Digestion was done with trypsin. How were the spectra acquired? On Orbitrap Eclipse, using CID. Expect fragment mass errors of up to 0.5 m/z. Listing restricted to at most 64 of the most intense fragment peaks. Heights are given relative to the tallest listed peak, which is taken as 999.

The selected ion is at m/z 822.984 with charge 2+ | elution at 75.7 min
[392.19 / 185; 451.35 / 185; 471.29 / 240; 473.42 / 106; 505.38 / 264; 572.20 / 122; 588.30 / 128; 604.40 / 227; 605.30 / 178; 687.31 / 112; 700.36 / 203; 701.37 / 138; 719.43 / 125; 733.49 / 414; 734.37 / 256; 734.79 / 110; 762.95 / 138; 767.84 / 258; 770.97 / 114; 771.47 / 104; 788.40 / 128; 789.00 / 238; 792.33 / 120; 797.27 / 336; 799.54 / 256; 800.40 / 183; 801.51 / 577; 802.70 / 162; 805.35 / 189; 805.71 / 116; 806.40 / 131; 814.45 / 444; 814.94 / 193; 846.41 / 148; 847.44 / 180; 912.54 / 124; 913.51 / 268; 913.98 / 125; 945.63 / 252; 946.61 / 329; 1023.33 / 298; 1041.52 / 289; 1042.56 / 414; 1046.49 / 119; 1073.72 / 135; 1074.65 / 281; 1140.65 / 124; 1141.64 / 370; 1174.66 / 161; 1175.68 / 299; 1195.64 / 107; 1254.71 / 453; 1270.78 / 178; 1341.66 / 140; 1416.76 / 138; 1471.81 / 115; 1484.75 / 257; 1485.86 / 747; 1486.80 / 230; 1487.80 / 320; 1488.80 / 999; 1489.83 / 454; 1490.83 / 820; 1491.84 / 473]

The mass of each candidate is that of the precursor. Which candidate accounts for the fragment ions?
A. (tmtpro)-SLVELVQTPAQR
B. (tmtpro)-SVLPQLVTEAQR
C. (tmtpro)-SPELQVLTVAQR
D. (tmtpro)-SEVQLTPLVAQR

Final answer: A, (tmtpro)-SLVELVQTPAQR. How many b and y ions does each candidate match? 15 for A, 4 for B, 3 for C and 2 for D.

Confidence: 99%
Assignments: 814.45: parent-H2O++, 733.49: b4, 1041.52: y9, 505.38: b2, 799.54: y7, 734.37: b4 M+1, 945.63: b6, 471.29: y4, 604.40: b3, 700.36: y6, 392.19: b1, 1174.66: b8, 1073.72: b7, 1140.65: y10, 912.54: y8